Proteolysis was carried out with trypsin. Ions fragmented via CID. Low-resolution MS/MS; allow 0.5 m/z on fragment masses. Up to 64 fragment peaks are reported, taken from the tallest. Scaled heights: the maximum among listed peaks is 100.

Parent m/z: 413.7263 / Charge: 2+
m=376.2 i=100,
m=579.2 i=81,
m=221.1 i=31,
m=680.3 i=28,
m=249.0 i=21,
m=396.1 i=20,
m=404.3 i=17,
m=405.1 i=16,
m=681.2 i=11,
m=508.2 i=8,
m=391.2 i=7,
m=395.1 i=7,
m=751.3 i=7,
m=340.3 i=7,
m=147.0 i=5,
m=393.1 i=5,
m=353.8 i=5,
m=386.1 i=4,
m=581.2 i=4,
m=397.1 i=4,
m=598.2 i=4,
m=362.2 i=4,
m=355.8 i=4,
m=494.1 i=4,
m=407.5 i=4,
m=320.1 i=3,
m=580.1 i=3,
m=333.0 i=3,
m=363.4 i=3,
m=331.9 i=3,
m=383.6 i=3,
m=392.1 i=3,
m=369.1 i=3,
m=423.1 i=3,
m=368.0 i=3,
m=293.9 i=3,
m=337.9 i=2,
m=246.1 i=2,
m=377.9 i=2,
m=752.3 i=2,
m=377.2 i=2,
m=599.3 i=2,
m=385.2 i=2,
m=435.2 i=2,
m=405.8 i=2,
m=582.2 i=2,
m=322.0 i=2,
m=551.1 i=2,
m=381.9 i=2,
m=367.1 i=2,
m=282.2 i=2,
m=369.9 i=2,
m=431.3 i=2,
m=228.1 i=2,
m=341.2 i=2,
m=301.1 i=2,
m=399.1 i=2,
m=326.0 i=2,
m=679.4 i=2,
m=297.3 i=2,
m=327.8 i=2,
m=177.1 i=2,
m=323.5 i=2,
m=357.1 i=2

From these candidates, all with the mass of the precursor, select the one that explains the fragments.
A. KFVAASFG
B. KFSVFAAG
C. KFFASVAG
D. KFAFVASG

The answer is KFFASVAG, option C. Matched fragment ions of the b and y series: 3 for A, 7 for B, 12 for C and 6 for D.

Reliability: 0.99
Fragment matches: 147.0 is y(2), 246.1 is y(3), 333.0 is y(4), 376.2 is b(7)^2, 386.1 is y(5)-18, 395.1 is a(3), 423.1 is b(3), 494.1 is b(4), 581.2 is b(5), 582.2 is b(5) isotope, 680.3 is b(6), 681.2 is b(6) isotope, 751.3 is b(7), 752.3 is b(7) isotope